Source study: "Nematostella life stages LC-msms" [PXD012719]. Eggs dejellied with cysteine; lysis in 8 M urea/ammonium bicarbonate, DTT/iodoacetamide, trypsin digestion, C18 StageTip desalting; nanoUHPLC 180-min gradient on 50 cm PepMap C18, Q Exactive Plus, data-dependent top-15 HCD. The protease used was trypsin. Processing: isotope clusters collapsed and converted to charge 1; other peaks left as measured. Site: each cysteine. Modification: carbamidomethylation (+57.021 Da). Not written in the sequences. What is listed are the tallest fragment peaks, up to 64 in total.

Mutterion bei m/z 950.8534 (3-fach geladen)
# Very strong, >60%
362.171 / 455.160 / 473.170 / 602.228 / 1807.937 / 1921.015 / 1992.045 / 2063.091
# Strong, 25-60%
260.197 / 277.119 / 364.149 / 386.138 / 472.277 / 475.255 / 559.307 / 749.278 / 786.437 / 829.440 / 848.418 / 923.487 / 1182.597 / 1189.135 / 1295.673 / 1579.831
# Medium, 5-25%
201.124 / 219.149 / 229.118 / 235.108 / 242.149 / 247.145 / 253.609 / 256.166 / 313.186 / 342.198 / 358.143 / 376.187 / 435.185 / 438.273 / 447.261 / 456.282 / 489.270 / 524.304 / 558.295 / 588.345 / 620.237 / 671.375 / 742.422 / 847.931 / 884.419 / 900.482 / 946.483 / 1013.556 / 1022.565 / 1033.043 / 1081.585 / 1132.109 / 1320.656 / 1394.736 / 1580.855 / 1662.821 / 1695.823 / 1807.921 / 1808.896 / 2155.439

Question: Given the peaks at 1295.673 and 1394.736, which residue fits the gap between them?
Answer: Delta = 99.063; match: valine (V) (residue mass 99.068).

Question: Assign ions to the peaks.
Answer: 1807.94 y17 | 362.17 b3 | 2063.09 y20 | 1921.02 y18 | 1992.05 y19 | 260.20 y2 | 923.49 y9 | 472.28 y4 | 1182.60 y11 | 1295.67 y12 | 786.44 y8 | 1579.83 y15 | 475.26 b4 | 559.31 y5 | 1132.11 y22^2+ | 671.38 b6-H2O | 1081.59 y21^2+ | 847.93 y16^2+ | 219.15 a2 | 1394.74 y13 | 447.26 a4 | 256.17 internal-AAI | 376.19 internal-FDL | 1022.57 y10 | 588.35 b5 | 201.12 internal-TV | 242.15 internal-VAA | 489.27 internal-FDLL | 229.12 internal-DL | 247.15 b2

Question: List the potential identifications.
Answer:
#1 VFDLLTVAAIIDGQVLCVHGGLSPDIK [99%]

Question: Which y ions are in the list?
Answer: y2, y4, y5, y8, y9, y10, y11, y12, y13, y15, y16, y17, y18, y19, y20, y21 and y22.

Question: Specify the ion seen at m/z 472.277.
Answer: At m/z 472.277 the ion is y4, which denotes the last 4 residues (PDIK), charge 1+.

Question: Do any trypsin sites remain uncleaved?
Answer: No.

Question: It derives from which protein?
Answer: Serine/threonine-protein phosphatase (NEMVEDRAFT_v1g220980, A7T1L8), residues 143 to 169 (shared; other genes: 1).